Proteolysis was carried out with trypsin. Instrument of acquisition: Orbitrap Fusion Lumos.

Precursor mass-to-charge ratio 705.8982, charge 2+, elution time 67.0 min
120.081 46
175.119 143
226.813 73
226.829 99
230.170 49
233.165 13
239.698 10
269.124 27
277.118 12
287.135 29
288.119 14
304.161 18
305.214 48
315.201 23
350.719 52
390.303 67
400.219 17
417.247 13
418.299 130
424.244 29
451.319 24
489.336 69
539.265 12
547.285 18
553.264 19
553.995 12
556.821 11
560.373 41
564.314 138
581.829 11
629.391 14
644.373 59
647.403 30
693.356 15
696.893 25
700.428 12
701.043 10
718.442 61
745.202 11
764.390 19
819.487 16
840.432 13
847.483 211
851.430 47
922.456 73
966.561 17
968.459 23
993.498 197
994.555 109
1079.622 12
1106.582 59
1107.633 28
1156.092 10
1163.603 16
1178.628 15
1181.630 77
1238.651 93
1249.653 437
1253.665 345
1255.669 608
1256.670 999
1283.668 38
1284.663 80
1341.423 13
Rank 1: [TMTpro]-LAASAEFIER (prob. 99%)
PTMs: a TMTpro tag on the N-terminus
Formula: C57[13C]7H104N14[15N]2O19
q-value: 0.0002
Observed mass: 1409.782 Da
Order not shown by the fragments: none
Fragment annotation: 120.081 (F immonium), 175.119 (y1), 287.135 (y2-NH3), 288.119 (SAE internal), 304.161 (y2), 305.214 (intact tag), 390.303 (a1), 400.219 (y3-NH3), 417.247 (y3), 418.299 (b1), 489.336 (b2), 547.285 (y4-NH3), 560.373 (b3), 564.314 (y4), 629.391 (b4-H2O), 647.403 (b4), 693.356 (y5), 696.893 (prec-H2O++), 700.428 (b5-H2O), 718.442 (b5), 764.390 (y6), 819.487 (a6), 847.483 (b6), 851.430 (y7), 922.456 (y8), 966.561 (a7), 993.498 (y9), 994.555 (b7), 1107.633 (b8)